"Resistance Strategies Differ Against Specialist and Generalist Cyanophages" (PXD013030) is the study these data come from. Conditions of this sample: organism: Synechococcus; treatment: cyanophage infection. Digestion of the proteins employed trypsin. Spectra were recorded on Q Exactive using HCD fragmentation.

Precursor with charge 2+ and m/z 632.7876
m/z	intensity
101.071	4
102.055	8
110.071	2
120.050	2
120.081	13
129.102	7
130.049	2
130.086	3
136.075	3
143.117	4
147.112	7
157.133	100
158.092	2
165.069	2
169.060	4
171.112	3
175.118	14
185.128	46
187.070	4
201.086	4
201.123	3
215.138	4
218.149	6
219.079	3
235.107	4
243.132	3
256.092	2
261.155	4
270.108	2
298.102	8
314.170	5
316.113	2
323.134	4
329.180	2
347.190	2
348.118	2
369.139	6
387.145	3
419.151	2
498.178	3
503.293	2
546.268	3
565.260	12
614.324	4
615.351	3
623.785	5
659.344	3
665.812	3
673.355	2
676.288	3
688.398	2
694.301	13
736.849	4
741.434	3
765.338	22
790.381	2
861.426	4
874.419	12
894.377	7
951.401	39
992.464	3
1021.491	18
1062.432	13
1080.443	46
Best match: AIEGEAEW[+31.9898]EAK (45%); alternatively ALEGEAEW[+31.9898]EAK (45%)
Assigned peaks under the best match: 157.133 a2, 1080.443 y9, 185.128 b2, 951.401 y8, 765.338 y6, 694.301 y5, 1062.432 y9-H2O, 565.260 y4, 298.102 int(EGE-H2O), 102.055 imm. E, 894.377 y7, 147.112 y1, 129.102 y1-H2O, 218.149 y2, 314.170 b3, 623.785 precursor-H2O^2, 169.060 int(EG-H2O), 201.086 int(EA), 215.138 int(IE-CO), 187.070 int(EG), 243.132 int(IE), 676.288 y5-H2O, 201.123 y2-NH3, 130.086 y1-NH3, 348.118 int(EW[+31.9898]), 329.180 y3-H2O, 347.190 y3, 316.113 int(EGE)